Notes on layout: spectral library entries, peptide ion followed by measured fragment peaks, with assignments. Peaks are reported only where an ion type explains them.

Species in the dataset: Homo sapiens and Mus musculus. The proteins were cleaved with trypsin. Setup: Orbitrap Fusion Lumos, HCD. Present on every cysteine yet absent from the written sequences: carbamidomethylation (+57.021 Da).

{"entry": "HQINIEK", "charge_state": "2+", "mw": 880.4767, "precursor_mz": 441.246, "MZ": [147.113,200.139,228.134,249.099,258.145,266.125,276.156,356.194,361.199,379.209,389.239,432.244,469.274,493.252,503.284,578.341,606.336,616.367,726.414,727.400,735.380,744.426], "ab": [70,6,13,14,41,66,19,14,15,23,14,7,7,100,18,20,60,38,11,24,37,45], "label": ["y1","internal-IN-CO","internal-IN","b2-NH3","y2-H2O","b2","y2","internal-QIN","b3-H2O","b3","y3","p-H2O++","internal-QINI","b4","y4","a5","b5","y5","y6-H2O","y6-NH3","b6","y6"]}
Assignment confidence: 0.99

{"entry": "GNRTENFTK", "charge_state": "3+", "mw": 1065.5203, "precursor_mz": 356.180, "MZ": [147.112,156.076,230.150,248.160,328.173,377.218,395.228,429.222,492.246,509.272,530.269,541.239,558.263,672.301], "ab": [82,100,27,92,28,19,32,19,18,28,20,15,25,25], "label": ["y1","b3-NH3++","y2-H2O","y2","b3","y3-H2O","y3","b4","y4-NH3","y4","a5","b5-NH3","b5","b6"]}
Assignment confidence: 0.99

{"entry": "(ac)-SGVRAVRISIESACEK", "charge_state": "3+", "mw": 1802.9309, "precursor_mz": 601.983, "MZ": [147.113,258.145,276.156,384.728,436.187,594.255,595.981,596.316,605.849,640.358,649.365,681.858,684.884,723.298,750.901,751.404,764.899,765.400,829.421,923.413,951.539,1036.495], "ab": [40,27,14,14,12,11,34,42,25,6,21,8,59,15,25,33,54,59,100,9,7,8], "label": ["y1","a3","y2","b7++","y3","y5","p-H2O+++","p-H2O+++ M+1","b11++","b12-H2O++","b12++","y12++","b13++","y6","y13-H2O++","y13-H2O++ M+1","b14++","b14++ M+1","b15++","y8","b9-NH3","y9"]}
Assignment confidence: 0.99